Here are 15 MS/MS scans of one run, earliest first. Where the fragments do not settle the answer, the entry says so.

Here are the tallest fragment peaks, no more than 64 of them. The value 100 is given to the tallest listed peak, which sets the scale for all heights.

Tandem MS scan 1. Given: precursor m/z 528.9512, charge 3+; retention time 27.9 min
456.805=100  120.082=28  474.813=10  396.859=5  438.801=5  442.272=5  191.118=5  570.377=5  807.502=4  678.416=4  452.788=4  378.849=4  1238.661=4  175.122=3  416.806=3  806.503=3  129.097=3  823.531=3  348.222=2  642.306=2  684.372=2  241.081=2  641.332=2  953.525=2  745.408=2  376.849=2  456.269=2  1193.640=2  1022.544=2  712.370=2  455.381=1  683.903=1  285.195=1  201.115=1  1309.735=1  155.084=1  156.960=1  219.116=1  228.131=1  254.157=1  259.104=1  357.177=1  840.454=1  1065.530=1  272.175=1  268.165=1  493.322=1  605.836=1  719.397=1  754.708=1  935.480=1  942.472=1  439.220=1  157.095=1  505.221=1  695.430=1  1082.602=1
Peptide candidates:
#1 FAGVEEEPRPGLRK (0.90)
Annotation: 120.082 (Imm-F), 191.118 (a2), 219.116 (b2), 570.377 (y5), 605.836 (y10 2+), 719.397 (y13 2+), 806.503 (y7-NH3), 823.531 (y7), 1193.640 (y10-NH3), 1309.735 (y11)

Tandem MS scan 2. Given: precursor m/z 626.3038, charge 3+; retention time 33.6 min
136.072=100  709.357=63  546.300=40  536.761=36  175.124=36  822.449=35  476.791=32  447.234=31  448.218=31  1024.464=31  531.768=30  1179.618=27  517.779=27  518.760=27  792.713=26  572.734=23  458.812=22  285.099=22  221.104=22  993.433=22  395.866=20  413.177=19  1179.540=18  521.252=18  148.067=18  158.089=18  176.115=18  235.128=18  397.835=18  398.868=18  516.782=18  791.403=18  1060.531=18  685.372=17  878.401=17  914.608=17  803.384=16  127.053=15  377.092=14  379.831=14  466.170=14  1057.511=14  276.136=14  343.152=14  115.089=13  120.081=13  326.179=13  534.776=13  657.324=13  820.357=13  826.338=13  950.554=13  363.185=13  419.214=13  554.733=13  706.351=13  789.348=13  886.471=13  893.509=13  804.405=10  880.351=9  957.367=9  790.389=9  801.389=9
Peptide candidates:
#1 YGENPHQSAALYVGNTR (0.90)
Annotation: 447.234 (y4), 546.300 (y5), 709.357 (y6), 822.449 (y7), 826.338 (b7), 1179.618 (y11)

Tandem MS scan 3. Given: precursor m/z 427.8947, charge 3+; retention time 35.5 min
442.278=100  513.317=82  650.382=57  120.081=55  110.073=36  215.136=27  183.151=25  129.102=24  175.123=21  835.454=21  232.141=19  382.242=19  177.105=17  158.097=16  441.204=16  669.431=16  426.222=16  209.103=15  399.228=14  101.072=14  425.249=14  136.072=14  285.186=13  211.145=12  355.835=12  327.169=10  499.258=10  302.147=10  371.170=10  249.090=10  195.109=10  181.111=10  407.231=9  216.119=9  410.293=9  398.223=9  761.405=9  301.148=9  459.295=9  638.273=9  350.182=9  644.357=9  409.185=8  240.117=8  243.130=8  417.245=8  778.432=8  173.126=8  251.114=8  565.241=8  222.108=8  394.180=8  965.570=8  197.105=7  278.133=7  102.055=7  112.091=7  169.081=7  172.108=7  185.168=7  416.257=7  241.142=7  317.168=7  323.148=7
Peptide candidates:
#1 IEGFGQHAPIGR (0.99)
Annotation: 101.072 (Imm-Q), 102.055 (Imm-E), 110.073 (Imm-H), 120.081 (Imm-F), 183.151 (int PI-CO), 209.103 (int HA), 211.145 (int PI), 215.136 (a2), 232.141 (y2), 243.130 (b2), 323.148 (int GQH), 425.249 (y4-NH3), 442.278 (y4), 513.317 (y5), 650.382 (y6), 761.405 (y7-NH3), 778.432 (y7), 835.454 (y8)

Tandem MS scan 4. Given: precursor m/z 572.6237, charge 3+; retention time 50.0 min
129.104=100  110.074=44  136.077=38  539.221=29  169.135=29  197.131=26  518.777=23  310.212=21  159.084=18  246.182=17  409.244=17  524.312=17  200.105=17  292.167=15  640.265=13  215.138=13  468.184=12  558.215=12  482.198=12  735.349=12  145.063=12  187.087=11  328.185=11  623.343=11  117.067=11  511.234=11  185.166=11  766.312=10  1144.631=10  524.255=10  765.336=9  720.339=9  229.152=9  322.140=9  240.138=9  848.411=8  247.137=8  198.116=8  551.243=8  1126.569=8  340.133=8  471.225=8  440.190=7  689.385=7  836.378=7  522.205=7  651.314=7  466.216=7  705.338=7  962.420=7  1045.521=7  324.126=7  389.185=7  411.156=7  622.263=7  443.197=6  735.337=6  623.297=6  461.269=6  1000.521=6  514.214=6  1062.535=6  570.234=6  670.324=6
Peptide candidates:
#1 SGTGASDHAPVIVDYKV (0.90)
Annotation: 110.074 (Imm-H), 117.067 (a2), 136.077 (Imm-Y), 145.063 (b2), 229.152 (y2-NH3), 246.182 (y2), 310.212 (int PVI), 328.185 (int IVD), 409.244 (y3), 443.197 (b6-H2O), 524.312 (int PVIVD), 558.215 (b7-H2O), 623.343 (y5), 766.312 (b9-H2O), 962.420 (b11-H2O)

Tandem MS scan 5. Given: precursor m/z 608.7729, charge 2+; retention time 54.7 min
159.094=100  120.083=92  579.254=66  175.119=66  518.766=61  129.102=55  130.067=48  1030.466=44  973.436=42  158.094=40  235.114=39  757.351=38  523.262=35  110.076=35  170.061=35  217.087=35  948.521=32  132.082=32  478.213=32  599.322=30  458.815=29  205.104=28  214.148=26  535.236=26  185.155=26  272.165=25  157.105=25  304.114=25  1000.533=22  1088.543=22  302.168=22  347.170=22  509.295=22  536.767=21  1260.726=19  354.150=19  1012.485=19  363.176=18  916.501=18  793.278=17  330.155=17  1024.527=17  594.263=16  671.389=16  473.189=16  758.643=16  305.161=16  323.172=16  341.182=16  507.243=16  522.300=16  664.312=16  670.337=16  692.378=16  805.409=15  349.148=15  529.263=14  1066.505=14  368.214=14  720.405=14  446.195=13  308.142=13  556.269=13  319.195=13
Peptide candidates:
#1 WGSESFSNFR (0.99)
Annotation: 120.083 (Imm-F), 158.094 (y1-NH3), 159.094 (Imm-W), 175.119 (y1), 304.114 (int SES), 305.161 (y2-NH3), 349.148 (int FSN), 478.213 (y8-H2O 2+), 523.262 (y4), 670.337 (y5), 757.351 (y6), 973.436 (y8), 1030.466 (y9)

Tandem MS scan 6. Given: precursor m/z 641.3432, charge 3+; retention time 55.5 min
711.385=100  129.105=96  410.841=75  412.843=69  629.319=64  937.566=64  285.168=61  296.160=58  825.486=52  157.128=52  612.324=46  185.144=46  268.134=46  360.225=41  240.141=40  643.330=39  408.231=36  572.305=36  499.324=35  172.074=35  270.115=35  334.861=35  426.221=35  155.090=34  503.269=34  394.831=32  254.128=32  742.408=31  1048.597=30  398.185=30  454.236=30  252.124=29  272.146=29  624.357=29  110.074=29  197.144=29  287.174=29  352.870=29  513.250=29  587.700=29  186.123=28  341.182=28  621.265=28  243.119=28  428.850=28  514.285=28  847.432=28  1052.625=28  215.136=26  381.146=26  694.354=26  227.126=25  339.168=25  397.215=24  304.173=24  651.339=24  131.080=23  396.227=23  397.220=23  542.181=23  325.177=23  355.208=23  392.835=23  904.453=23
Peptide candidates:
#1 ALAEASENAQLLVVGSHGR (0.60)
Annotation: 110.074 (Imm-H), 513.250 (y5), 612.324 (y6), 694.354 (y7-NH3), 711.385 (y7), 937.566 (y9), 1048.597 (y10-NH3)

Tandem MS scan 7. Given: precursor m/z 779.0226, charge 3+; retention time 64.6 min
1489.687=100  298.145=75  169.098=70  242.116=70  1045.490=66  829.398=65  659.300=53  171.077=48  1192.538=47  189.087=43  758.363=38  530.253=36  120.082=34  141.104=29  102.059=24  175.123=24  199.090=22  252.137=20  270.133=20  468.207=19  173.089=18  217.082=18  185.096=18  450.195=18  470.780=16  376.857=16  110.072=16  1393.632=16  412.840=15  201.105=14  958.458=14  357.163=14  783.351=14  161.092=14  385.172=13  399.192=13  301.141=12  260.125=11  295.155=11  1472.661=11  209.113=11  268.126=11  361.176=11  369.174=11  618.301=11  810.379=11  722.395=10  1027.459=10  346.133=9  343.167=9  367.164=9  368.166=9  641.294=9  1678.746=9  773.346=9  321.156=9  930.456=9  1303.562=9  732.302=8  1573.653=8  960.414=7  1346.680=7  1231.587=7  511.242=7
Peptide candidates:
#1 TSATPAESTPAEFSEAVESMHR (0.99)
Annotation: 110.072 (Imm-H), 120.082 (Imm-F), 141.104 (int PA-CO), 161.092 (a2), 169.098 (int PA), 171.077 (b2-H2O), 175.123 (y1), 189.087 (b2), 217.082 (int ES), 242.116 (b3-H2O), 260.125 (b3), 295.155 (y2-NH3), 343.167 (b4-H2O), 361.176 (b4), 385.172 (int PAES), 399.192 (int TPAE), 511.242 (b6-H2O), 530.253 (y4), 641.294 (y5-H2O), 659.300 (y5), 758.363 (y6), 773.346 (precursor-NH3 3+), 829.398 (y7), 958.458 (y8), 1027.459 (y9-H2O), 1045.490 (y9), 1192.538 (y10), 1303.562 (y11-H2O), 1472.661 (y13-NH3), 1489.687 (y13)

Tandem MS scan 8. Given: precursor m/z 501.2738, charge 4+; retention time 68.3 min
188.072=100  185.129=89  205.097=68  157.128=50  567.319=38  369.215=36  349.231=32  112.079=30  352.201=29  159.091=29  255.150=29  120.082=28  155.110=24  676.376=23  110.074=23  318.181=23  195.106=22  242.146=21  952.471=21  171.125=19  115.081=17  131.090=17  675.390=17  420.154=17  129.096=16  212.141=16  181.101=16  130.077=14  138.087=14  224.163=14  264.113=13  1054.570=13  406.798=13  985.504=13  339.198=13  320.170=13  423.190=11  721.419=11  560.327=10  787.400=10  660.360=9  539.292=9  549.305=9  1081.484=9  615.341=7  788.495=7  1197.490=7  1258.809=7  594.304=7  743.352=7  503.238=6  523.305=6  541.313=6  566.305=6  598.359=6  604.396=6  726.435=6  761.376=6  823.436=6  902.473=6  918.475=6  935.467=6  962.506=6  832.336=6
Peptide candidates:
#1 YRKLDFEEIQIPTPPR (0.90)
Annotation: 120.082 (Imm-F), 255.150 (y2-NH3), 320.170 (b2), 352.201 (y3-NH3), 369.215 (y3), 549.305 (y5-H2O), 567.319 (y5), 676.376 (b5), 823.436 (b6), 935.467 (b7-NH3), 952.471 (b7)

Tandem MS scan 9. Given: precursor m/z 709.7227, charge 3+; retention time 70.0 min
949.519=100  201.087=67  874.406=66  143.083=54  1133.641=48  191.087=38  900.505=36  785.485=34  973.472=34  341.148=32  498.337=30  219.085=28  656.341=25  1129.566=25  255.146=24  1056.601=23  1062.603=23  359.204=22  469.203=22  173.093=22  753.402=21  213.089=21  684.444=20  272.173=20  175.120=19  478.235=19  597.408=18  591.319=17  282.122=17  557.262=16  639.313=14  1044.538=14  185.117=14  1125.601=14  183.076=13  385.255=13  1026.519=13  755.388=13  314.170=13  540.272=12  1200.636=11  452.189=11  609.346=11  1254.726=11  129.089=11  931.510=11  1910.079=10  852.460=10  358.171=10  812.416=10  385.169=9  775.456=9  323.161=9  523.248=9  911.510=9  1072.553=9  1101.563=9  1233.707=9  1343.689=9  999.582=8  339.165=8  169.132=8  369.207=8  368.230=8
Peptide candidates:
#1 EALLPDQQVALPVSGHLPSR (0.98)
Annotation: 173.093 (a2), 175.120 (y1), 183.076 (b2-H2O), 201.087 (b2), 282.122 (int SGH), 314.170 (b3), 341.148 (int PDQ), 359.204 (y3), 469.203 (int PDQQ), 609.346 (y5), 639.313 (int PDQQVA), 753.402 (y7), 852.460 (y8), 931.510 (y9-H2O), 949.519 (y9), 1062.603 (y10), 1133.641 (y11)
Likely interfering peptide: SMVTSRPDVVGVDTSVILPR, 3+, precursor 710.05. Ions: 272.173 (y2), 385.255 (y3), 498.337 (y4), 597.408 (y5), 684.444 (y6), 785.485 (y7), 874.406 (b8), 973.472 (b9), 999.582 (y9), 1056.601 (y10), 1129.566 (b11), 1910.079 (y18)

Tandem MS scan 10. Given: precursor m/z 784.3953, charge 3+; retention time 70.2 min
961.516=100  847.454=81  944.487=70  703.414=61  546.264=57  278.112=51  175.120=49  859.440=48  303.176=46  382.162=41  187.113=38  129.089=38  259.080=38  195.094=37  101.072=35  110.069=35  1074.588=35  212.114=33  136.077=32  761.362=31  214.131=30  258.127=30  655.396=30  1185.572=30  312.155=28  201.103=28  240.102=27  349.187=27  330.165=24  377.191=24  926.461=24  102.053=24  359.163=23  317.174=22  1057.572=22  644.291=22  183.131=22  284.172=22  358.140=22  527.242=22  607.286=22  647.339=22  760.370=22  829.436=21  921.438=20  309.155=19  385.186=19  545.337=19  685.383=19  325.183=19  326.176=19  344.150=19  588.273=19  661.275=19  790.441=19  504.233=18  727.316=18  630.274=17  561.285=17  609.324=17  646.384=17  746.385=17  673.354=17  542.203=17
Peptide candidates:
#1 YGGVQTLSDVEQLNGSGTSAVLR (0.90)
Annotation: 101.072 (Imm-Q), 102.053 (Imm-E), 136.077 (Imm-Y), 175.120 (y1), 278.112 (b3), 545.337 (y5), 588.273 (b6-H2O), 646.384 (y6), 703.414 (y7), 790.441 (y8), 847.454 (y9), 921.438 (b9), 944.487 (y10-NH3), 961.516 (y10), 1057.572 (y11-NH3), 1074.588 (y11)

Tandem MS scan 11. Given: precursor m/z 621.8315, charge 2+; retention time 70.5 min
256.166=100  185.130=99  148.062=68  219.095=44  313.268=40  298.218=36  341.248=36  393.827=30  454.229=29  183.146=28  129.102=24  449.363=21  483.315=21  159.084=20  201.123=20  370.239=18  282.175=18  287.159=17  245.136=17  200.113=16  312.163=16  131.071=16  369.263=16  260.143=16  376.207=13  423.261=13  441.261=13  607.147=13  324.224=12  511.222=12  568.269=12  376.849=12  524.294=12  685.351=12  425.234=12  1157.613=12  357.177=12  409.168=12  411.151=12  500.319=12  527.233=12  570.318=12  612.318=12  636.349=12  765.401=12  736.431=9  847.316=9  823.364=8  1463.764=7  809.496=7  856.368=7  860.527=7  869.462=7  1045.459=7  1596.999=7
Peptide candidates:
#1 IAALIAQDLDAE (0.90)
Annotation: 148.062 (y1), 185.130 (b2), 219.095 (y2), 256.166 (b3), 357.177 (int QDL)

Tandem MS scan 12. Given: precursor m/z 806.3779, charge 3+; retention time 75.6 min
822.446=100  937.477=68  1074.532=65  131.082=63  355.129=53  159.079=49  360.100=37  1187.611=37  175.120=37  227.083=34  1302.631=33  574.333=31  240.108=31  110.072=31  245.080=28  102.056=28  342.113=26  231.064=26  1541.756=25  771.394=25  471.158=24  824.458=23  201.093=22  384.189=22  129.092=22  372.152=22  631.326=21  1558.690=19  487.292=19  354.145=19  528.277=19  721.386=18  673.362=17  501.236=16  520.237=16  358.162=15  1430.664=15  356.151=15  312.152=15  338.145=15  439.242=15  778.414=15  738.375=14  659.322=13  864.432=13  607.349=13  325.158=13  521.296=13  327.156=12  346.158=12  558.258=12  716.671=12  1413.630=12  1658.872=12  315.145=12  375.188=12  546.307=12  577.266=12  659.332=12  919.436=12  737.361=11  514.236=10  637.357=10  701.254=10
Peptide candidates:
#1 SAEDDELVQQDLHDTFSALQR (0.99)
Annotation: 102.056 (Imm-E), 110.072 (Imm-H), 131.082 (a2), 159.079 (b2), 175.120 (y1), 358.162 (int DEL), 372.152 (int QQD), 487.292 (y4), 574.333 (y5), 721.386 (y6), 822.446 (y7), 937.477 (y8), 1074.532 (y9), 1187.611 (y10), 1302.631 (y11), 1541.756 (y13-NH3)

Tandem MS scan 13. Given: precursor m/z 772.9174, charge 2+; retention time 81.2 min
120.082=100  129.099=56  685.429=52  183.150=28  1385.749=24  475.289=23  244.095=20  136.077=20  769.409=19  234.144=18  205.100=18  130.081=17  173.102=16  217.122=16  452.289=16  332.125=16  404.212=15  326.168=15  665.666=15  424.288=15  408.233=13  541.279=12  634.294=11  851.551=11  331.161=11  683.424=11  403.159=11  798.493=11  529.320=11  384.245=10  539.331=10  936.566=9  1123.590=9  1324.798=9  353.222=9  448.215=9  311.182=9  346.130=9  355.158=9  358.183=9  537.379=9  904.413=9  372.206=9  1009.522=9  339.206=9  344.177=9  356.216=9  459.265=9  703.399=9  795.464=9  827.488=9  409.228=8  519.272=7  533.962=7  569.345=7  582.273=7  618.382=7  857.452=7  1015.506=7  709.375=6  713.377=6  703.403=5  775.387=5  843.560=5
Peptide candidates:
#1 FGDGAADLLPLAGLSK (0.90)
Annotation: 120.082 (Imm-F), 205.100 (b2), 217.122 (y2-NH3), 234.144 (y2), 244.095 (int DGA), 339.206 (int PLAG), 452.289 (int PLAGL), 475.289 (y5), 685.429 (y7), 798.493 (y8), 1123.590 (b12-H2O)

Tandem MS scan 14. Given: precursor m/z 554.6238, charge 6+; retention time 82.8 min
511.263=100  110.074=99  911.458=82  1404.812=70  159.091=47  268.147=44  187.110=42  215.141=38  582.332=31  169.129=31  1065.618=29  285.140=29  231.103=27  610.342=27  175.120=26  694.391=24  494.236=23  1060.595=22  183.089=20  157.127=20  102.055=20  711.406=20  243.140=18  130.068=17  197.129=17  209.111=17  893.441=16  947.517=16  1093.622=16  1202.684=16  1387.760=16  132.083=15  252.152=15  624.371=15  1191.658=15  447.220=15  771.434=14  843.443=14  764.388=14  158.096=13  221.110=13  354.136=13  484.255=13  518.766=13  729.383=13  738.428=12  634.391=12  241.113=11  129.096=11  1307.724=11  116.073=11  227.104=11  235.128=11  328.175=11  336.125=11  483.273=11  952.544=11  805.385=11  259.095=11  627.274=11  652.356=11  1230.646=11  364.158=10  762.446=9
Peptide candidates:
#1 QRPEVWDVLEEAISEHPVMLNRAPTLHR (0.90)
Annotation: 102.055 (Imm-E), 110.074 (Imm-H), 158.096 (y1-NH3), 159.091 (Imm-W), 175.120 (y1), 268.147 (b2-NH3), 447.220 (b7-H2O 2+), 483.273 (a4), 494.236 (b4-NH3), 511.263 (b4), 610.342 (b5), 694.391 (y6), 711.406 (int PVMLNR), 771.434 (y13 2+), 893.441 (b7-H2O), 911.458 (b7), 947.517 (y8-NH3), 1060.595 (y9-NH3), 1191.658 (y10-NH3), 1307.724 (y11), 1387.760 (y12-NH3), 1404.812 (y12)

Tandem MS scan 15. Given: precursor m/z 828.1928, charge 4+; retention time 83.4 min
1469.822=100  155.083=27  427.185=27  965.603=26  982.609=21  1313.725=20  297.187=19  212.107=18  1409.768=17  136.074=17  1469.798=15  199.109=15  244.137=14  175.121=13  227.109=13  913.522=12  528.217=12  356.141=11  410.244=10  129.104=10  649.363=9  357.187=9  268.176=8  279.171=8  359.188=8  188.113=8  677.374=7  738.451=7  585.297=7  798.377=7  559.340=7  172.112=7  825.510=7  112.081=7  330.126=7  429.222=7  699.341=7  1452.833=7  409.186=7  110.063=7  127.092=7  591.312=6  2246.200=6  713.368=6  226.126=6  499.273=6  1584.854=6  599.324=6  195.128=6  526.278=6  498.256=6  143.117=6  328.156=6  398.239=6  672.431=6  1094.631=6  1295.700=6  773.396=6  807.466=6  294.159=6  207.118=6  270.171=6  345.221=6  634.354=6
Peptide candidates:
#1 IGPGITPEEAVAYADKLDPNFEPGRLTIVAR (0.90)
Annotation: 136.074 (Imm-Y), 143.117 (a2), 175.121 (y1), 345.221 (y3), 427.185 (int PEEA), 672.431 (y6), 913.522 (y16 2+), 965.603 (y9-NH3), 982.609 (y9), 1094.631 (y10-NH3), 1469.822 (y13), 1584.854 (y14), 2246.200 (y20)

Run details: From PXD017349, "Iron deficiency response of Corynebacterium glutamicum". Sampled organism(s): Corynebacterium glutamicum ATCC 13032. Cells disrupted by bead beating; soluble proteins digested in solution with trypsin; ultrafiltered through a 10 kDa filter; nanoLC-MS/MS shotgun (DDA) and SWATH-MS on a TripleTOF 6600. Sample conditions: strain: ATCC 13032; genotype: wild type; material: cells; medium: glucose minimal medium; time: late exponential phase; treatment: regular iron; dose: 36 µM iron. Cleavage enzyme: trypsin. The mass spectrometer used for acquisition was TripleTOF 6600.